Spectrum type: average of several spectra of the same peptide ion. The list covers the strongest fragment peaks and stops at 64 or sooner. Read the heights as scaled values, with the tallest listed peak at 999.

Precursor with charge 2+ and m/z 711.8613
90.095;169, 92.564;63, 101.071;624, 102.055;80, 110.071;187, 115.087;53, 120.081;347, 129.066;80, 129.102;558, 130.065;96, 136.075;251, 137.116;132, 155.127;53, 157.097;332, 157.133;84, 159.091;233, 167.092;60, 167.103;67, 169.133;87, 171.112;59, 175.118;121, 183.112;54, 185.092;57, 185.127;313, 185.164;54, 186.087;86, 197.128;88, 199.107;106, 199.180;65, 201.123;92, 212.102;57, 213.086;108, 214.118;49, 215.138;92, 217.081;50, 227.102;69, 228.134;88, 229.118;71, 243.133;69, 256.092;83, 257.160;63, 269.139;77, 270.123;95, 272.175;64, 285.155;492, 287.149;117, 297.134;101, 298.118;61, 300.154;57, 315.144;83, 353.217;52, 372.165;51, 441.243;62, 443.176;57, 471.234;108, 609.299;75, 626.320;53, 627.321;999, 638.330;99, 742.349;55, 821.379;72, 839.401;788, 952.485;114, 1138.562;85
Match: GVQWIPDWGQAR[Label:13C(6)15N(4)] [confident]
Modifications: a heavy SILAC label on R12; Explained intensity: 58%; Species: Escherichia coli; Order taken from the database: G1-V2, G9-A11
Fragment assignments:
mz,ion
101.07,Q immonium
129.10,a2
157.10,b2
159.09,W immonium
185.09,int PD-CO
185.13,y1
186.09,int GQ
213.09,int PD
228.13,int VQ
257.16,a3
285.16,b3
287.15,int QW-CO
315.14,int QW
372.17,int WGQ
441.24,y4
471.23,b4
627.32,y5
742.35,y6
839.40,y7
952.49,y8
1138.56,y9

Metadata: The sample was sourced from Escherichia coli. Fragmentation used: HCD.